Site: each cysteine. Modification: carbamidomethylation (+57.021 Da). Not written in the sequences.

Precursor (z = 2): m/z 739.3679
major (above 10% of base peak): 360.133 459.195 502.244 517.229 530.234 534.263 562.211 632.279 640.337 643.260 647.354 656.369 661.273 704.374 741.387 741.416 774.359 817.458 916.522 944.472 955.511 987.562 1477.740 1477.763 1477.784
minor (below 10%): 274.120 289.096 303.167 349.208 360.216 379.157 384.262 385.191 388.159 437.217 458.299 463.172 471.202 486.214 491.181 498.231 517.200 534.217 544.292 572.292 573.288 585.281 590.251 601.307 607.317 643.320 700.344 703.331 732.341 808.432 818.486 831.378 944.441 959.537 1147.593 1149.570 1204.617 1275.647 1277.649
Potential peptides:
#1 MAAGCAVLGLPFDR: very high
Modified residues: only the fixed ones | Chemical formula: C64H104N18O18S2 | Theoretical neutral mass: 1476.7217 Da | Precursor mass error: -0.3 ppm | Explained intensity: 57% | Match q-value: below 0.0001 | Protein match: Probable branched-chain-amino-acid aminotransferase (CCNA_03047, A0A0H3CDT0) | Protein positions: 41-54 | Taxon: Caulobacter vibrioides | Neutral mass: 1476.721 Da | Residues whose order the peaks leave open: M1-A2, F12-R14
Peak assignments: 704.37 is y6, 534.26 is y4, 817.46 is y7, 916.52 is y8, 661.27 is b7, 647.35 is y5, 987.56 is y9, 562.21 is b6, 643.26 is b7-H2O, 774.36 is b8, 944.47 is b10, 360.13 is int(AAGC), 289.10 is int(AGC), 491.18 is b5, 831.38 is b9, 1275.65 is y12, 534.22 is a6, 437.22 is y3, 274.12 is b3, 1147.59 is y10, 1204.62 is y11

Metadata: Derived from Caulobacter vibrioides NA1000. Experimental condition: strain: NA1000; material: whole cells. Digested with trypsin. The instrument was timsTOF Pro.